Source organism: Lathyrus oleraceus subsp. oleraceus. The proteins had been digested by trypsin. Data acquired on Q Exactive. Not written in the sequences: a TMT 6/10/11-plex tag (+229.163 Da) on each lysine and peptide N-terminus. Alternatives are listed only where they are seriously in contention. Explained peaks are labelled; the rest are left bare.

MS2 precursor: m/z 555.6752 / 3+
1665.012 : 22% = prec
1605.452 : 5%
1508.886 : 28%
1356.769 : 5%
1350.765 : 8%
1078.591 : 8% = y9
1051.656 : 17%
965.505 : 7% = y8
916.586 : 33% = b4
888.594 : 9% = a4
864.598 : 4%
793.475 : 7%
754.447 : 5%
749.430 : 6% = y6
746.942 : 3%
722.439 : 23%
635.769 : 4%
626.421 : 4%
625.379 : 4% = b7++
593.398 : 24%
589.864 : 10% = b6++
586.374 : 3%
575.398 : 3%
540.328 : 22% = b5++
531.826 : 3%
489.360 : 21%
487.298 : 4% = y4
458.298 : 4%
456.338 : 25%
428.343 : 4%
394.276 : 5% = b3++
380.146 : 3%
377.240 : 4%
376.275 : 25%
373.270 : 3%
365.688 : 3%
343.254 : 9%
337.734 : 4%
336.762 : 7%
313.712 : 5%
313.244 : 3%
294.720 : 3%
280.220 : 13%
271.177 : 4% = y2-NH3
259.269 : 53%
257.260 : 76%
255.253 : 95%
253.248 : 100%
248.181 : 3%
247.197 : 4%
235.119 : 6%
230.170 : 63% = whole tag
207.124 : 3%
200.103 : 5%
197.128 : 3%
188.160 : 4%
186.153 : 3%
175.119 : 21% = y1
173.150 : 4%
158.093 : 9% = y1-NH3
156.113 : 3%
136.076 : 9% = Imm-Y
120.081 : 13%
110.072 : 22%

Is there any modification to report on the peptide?
None.

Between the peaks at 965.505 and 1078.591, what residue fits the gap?
The gap comes to 113.086. The residue that fits is leucine or isoleucine (L/I), residue mass 113.084.

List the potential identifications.
KISEYVAQLR
Assignment confidence: secure
Alternative assignments: none found
Looks chimeric with: LIHEAFPHIK (3+), giving y1 376.275, b2 456.338, y2 489.360, b3 593.398, y3 626.421, b4 722.439, b5 793.475